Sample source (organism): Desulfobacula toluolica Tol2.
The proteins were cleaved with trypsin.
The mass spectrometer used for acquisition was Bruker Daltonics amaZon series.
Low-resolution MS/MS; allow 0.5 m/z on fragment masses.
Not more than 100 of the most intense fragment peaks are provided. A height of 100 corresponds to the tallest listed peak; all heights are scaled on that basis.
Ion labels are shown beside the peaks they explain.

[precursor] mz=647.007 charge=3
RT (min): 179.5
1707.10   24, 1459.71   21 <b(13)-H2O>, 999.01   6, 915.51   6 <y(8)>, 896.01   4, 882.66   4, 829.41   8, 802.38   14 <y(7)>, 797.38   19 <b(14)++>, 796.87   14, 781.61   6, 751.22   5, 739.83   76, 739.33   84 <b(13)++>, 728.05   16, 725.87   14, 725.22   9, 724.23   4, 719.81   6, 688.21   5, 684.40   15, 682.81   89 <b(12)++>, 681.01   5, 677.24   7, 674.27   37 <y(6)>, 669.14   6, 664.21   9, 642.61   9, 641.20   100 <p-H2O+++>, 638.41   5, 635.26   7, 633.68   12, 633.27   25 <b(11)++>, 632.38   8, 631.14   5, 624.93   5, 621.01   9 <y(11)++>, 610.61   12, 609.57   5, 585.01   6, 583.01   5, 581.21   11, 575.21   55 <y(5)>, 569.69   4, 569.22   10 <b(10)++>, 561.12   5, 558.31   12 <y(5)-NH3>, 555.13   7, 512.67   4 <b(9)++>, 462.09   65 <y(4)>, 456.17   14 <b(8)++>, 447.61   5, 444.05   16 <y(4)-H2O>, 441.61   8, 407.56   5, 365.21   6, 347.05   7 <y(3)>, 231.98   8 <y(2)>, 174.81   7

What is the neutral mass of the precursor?
The expression (m/z − 1.00728) × 3 evaluates to 1937.999 Da.

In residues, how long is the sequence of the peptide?
17 residues in total.

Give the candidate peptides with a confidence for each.
AHQDVFNVLLQVLDDGR
Confidence: 98%

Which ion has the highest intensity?
Assignment for m/z 641.20: p-H2O+++, i.e. the whole peptide after loss of water.

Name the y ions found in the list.
y2, y3, y4, y5, y6, y7, y8 and y11.

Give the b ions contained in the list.
b8, b9, b10, b11, b12, b13 and b14.